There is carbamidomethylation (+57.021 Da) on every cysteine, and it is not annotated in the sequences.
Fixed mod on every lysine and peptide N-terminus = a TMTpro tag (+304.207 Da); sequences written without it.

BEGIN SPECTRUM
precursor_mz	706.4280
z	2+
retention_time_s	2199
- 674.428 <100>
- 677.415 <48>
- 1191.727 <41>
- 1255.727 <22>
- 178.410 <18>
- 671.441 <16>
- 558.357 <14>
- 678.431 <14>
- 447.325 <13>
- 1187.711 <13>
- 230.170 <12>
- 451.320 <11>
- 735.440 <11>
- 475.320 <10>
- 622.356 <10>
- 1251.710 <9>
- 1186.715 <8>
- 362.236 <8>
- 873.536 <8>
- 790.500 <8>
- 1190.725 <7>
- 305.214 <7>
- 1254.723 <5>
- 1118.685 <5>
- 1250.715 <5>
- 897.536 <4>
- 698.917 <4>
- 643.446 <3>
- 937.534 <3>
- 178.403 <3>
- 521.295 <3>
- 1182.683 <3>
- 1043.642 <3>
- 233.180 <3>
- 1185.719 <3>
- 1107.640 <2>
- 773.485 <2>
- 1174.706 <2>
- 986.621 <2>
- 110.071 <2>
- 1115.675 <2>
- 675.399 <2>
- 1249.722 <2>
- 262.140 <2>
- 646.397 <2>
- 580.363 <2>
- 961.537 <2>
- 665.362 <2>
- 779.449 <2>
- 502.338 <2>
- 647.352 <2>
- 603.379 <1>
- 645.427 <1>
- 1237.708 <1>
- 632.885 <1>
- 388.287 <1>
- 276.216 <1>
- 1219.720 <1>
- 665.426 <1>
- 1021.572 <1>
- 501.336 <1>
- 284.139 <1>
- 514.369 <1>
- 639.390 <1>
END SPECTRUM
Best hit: GIM[+15.9949]LPEK
Conf.: confident, 99%
Share of listed intensity explained: 55% | Cleavages seen: 6 of 6 | From protein: 10 kDa heat shock protein, mitochondrial (HSPE1, P61604) | Protein positions: 30-36 | Neutral mass: 1410.841 Da
Peak labels: 305.21 tag ion, 362.24 b1, 447.33 a2, 451.32 y1, 475.32 b2, 558.36 b3-CH4SO, 580.36 y2, 622.36 b3, 671.44 b4-CH4SO, 674.43 precursor-CH4SO++, 677.42 y3, 735.44 b4, 790.50 y4, 873.54 y5-CH4SO, 897.54 b6-CH4SO, 937.53 y5, 961.54 b6, 986.62 y6-CH4SO

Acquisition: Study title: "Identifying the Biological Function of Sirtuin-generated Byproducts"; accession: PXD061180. The sample originates from Homo sapiens. Recorded for this sample: strain: HCT116; material: cell lysate; extract: soluble fraction after 48-58 °C heat gradient; multiplexed treatments: water control, O-acetyl-ADP-ribose, ADP-ribose, nicotinamide, NAD, AMP (1 mM each). Cleaved with trypsin. Note that the data were acquired on Orbitrap Fusion Lumos with HCD fragmentation.